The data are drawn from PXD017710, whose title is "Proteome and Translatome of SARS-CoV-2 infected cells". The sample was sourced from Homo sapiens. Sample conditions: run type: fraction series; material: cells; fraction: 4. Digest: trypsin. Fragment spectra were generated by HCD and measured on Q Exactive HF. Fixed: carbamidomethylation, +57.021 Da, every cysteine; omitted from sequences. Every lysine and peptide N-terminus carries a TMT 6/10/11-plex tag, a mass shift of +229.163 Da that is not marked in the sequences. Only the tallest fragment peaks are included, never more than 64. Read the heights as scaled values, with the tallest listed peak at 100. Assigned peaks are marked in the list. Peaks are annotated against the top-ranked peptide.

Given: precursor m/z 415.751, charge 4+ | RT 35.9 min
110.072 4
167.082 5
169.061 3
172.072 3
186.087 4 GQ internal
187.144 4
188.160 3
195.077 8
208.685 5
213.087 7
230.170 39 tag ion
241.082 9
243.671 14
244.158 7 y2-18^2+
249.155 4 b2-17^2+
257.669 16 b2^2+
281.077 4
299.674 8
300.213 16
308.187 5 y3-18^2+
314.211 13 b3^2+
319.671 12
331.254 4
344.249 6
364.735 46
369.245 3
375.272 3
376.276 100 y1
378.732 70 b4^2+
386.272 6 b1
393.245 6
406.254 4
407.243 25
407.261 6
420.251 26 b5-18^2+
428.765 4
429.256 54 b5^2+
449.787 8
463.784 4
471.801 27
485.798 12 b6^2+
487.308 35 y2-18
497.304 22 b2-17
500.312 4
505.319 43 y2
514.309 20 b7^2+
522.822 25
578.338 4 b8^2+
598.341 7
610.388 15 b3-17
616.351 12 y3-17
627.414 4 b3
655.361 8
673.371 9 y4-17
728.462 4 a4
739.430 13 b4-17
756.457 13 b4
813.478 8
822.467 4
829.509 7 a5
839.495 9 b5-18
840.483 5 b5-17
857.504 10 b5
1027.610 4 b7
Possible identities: {"RQLETLGQEK": "99%"}
PTMs: only the fixed ones | Elemental formula: C66[13C]8H128N18[15N]2O22 | Explained intensity: 65% | Protein: Keratin, type II cytoskeletal 8 (KRT8, P05787) | Location: 149-158 | Organism: Homo sapiens | Observed mass: 1658.975 Da